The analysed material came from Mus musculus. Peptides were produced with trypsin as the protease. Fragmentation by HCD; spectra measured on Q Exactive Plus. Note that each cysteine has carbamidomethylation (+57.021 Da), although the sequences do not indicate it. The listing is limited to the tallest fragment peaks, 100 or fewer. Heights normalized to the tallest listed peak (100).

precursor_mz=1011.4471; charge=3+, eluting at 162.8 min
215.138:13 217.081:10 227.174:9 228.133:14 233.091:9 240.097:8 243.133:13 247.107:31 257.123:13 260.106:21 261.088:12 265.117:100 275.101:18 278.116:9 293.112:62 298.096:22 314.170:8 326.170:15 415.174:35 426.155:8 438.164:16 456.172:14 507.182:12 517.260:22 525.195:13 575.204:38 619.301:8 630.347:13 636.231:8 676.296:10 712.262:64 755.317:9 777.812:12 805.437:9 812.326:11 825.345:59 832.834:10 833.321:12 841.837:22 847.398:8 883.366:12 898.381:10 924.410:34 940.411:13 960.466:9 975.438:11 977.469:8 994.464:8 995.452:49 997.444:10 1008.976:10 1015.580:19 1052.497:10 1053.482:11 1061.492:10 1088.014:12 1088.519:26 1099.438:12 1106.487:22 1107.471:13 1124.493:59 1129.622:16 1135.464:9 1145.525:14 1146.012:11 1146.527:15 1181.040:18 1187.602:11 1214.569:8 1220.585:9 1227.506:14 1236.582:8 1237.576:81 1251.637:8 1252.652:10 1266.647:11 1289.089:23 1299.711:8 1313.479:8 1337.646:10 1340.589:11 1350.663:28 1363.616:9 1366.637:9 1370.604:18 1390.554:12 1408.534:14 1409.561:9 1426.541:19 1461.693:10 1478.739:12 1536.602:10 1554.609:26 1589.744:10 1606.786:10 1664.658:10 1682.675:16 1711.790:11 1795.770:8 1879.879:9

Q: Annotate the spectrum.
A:
265.12: a2+
1237.58: y10+
712.26: y5+
293.11: b2+
825.35: y6+
1124.49: y9+
995.45: y8+
575.20: y4+
415.17: y3+
924.41: y7+
1350.66: y11+
1554.61: b13+
1088.52: y18++ iso1
1289.09: y22++
1106.49: y9-H2O+
841.84: b14++
298.10: int HC
260.11: y2-H2O+
1426.54: b12+
1370.60: y23++
275.10: b2-H2O+
1181.04: y20++
438.16: b3-H2O+
1682.68: b14+
1145.53: y19++
456.17: b3+
1408.53: b12-H2O+
215.14: int LE-CO
1107.47: y9-NH3+
257.12: int QQ
525.20: b4-H2O+
243.13: int LE
1088.01: y18++
261.09: y2-NH3+
833.32: b14-NH3++
777.81: b13++
1536.60: b13-H2O+
1606.79: y13+
1664.66: b14-H2O+
217.08: int SE
898.38: b15++
1461.69: y12-NH3+
1589.74: y13-NH3+
1052.50: y17++
832.83: b14-H2O++
1008.98: y16++
278.12: y2+
1879.88: y15+
227.17: int IL
1795.77: b15+
314.17: int LEA
426.16: int CHQ
1313.48: b11+

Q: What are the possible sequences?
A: EYYSEADASHCIQQILEAVLHCHQM
Estimated probability: 99%

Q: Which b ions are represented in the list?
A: b2, b3, b11, b12, b13, b14 and b15.

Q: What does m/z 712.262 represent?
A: m/z 712.262 is y5+: the last 5 residues (HCHQM), charge 1+.

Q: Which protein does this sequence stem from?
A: Calcium/calmodulin-dependent protein kinase type II subunit alpha (Camk2a, P11798), residues 105 to 129; number of other genes with the same peptide: 1.

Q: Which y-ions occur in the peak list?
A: y2, y3, y4, y5, y6, y7, y8, y9, y10, y11, y13, y15, y16, y17, y18, y19, y20, y22 and y23.